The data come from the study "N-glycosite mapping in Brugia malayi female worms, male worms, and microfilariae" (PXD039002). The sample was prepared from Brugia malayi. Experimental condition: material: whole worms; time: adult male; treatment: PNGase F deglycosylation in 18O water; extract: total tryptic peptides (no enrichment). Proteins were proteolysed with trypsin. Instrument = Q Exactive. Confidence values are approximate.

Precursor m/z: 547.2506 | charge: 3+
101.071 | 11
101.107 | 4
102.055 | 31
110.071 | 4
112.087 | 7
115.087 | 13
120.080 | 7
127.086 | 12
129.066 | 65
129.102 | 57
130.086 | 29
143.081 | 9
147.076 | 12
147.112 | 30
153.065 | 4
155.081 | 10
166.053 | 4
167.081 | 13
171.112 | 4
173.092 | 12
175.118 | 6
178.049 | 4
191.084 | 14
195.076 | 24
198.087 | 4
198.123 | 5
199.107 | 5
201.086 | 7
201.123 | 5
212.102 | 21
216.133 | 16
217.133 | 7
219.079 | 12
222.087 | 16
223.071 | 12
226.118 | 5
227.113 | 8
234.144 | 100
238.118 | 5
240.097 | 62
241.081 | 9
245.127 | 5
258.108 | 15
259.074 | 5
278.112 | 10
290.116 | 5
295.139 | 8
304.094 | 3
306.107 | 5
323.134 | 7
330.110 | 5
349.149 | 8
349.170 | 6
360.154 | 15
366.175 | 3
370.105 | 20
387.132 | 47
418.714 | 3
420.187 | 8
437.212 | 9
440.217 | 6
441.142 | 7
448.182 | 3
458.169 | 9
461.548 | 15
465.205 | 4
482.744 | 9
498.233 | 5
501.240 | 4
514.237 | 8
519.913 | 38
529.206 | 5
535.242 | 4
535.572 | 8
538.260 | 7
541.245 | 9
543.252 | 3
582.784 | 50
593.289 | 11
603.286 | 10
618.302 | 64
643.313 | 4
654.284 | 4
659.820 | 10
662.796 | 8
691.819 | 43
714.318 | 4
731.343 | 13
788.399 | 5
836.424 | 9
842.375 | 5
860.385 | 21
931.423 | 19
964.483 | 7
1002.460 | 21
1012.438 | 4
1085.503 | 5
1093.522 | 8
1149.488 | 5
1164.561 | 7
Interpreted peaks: Q immonium at 101.071, K immonium at 101.107, a1 at 102.055, R-NH3 immonium at 112.087, internal-AA-CO at 115.087, F immonium at 120.080, y1-H2O at 129.102, y1-NH3 at 130.086, internal-AA at 143.081, y1 at 147.112, internal-AE-CO at 173.092, internal-M(ox)A-CO at 191.084, internal-AE at 201.086, y2-H2O at 216.133, internal-PF-CO at 217.133, internal-M(ox)A at 219.079, y2 at 234.144, b2-H2O at 240.097, b2-NH3 at 241.081, internal-PF at 245.127, b2 at 258.108, internal-M(ox)AA at 290.116, y3 at 349.170, internal-PFD at 360.154, b3-H2O at 387.132, y7^2 at 418.714, b4-H2O at 458.169, y12^3 at 461.548, y8^2 at 482.744, internal-EQSR at 501.240, b5-H2O at 529.206, y9-H2O^2 at 538.260, precursor-H2O^3 at 541.245, y10^2 at 582.784, y5 at 593.289, y11^2 at 618.302, y12-CH4SO^2 at 659.820, y12^2 at 691.819, y7 at 836.424, y8 at 964.483, y9 at 1093.522, y10 at 1164.561
Ranking:
#1 EQM(ox)AAEQSRPFDSK (confidence 0.99)
Modified residues: oxidation on M3 | Monoisotopic mass: 1638.7308 Da | Share of listed intensity explained: 59% | Residues whose order the peaks leave open: E1-Q2, S8-R9, P10-F11